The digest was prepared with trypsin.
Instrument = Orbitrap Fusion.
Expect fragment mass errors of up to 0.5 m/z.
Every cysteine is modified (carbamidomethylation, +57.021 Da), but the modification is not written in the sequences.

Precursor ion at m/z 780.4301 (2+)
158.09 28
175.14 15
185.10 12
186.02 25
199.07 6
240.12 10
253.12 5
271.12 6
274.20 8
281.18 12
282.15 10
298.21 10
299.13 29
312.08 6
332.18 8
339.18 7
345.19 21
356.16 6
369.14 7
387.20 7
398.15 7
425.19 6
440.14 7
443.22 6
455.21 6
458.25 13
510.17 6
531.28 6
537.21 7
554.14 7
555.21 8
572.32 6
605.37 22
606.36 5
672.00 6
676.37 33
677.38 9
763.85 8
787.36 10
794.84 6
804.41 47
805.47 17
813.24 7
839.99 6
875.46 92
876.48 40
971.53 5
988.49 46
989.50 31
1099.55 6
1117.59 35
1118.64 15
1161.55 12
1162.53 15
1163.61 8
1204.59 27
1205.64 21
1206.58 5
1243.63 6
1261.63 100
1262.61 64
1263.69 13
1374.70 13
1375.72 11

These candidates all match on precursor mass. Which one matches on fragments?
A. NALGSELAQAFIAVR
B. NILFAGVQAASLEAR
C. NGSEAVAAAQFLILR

The answer is NALGSELAQAFIAVR, option A. In terms of matched b and y ions, the counts are 18 for A, 2 for B and 1 for C.

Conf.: 99%
Explained peaks:
y1+: 175.14
y2+: 274.20
y3+: 345.19
y4+: 458.25
y5+: 605.37
y6+: 676.37
y7+: 804.41
y8+: 875.46
y9+: 988.49
y10+: 1117.59
y11+: 1204.59
y12+: 1261.63
y13+: 1374.70
b2+: 186.02
b3+: 299.13
b4+: 356.16
b5+: 443.22
b6+: 572.32
y7-NH3+: 787.36
y9-NH3+: 971.53
y10-H2O+: 1099.55
y12-H2O+: 1243.63
b3-H2O+: 281.18
b4-NH3+: 339.18
b5-H2O+: 425.19
b6-H2O+: 554.14
b6-NH3+: 555.21
a3+: 271.12
a2+ or y1-NH3+: 158.09
y5+ isotope: 606.36
y6+ isotope: 677.38
y7+ isotope: 805.47
y8+ isotope: 876.48
y9+ isotope: 989.50
y10+ isotope: 1118.64
y11+ isotope: 1205.64
y12+ isotope: 1262.61
y13+ isotope: 1375.72